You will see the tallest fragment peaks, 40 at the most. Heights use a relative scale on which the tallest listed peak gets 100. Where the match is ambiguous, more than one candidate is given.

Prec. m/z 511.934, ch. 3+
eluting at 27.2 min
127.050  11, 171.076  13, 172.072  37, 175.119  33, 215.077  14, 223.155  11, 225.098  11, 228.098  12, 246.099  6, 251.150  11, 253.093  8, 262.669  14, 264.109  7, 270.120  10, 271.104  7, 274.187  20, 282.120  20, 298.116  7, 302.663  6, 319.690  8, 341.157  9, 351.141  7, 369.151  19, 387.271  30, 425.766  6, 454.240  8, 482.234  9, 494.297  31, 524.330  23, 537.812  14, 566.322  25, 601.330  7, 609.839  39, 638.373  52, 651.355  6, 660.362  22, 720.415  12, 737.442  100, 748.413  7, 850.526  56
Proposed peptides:
1. (carb)-GNTSGSHIVNHLVR [very strong]
Modified residues: carbamylation on the N-terminus; Molecular formula: C63H104N24O21; Theoretical neutral mass: 1532.7808 Da; Protein match: Regulator of nonsense transcripts 1 (UPF1, Q92900); Position in protein: 149-162; Organism: Homo sapiens; Measured neutral mass: 1532.780 Da; Stretches of unproven order: G1-N2
Fragment ions: 175.12 [y1] | 215.08 [b2] | 223.16 [internal HI-CO] | 225.10 [internal SH] | 251.15 [internal HI] | 262.67 [y4++] | 264.11 [internal GSH-H2O] | 274.19 [y2] | 282.12 [internal GSH] | 298.12 [b3-H2O] | 319.69 [y5++] | 369.15 [internal SGSH] | 387.27 [y3] | 425.77 [y7++] | 494.30 [y8++] | 524.33 [y4] | 537.81 [y9++] | 566.32 [y10++] | 601.33 [y11-NH3++] | 609.84 [y11++] | 638.37 [y5] | 651.36 [y12-H2O++] | 660.36 [y12++] | 720.42 [y6-NH3] | 737.44 [y6] | 850.53 [y7]

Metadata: Organism(s): Homo sapiens. The sample: clinical group: histologically normal; time: adult; material: CD4+ T cells; extract: basic reversed-phase peptide fractionation; method: basic reversed-phase fractionation, LTQ Orbitrap Elite; fraction: 09. Digestion of the proteins employed trypsin. Fragmented using HCD.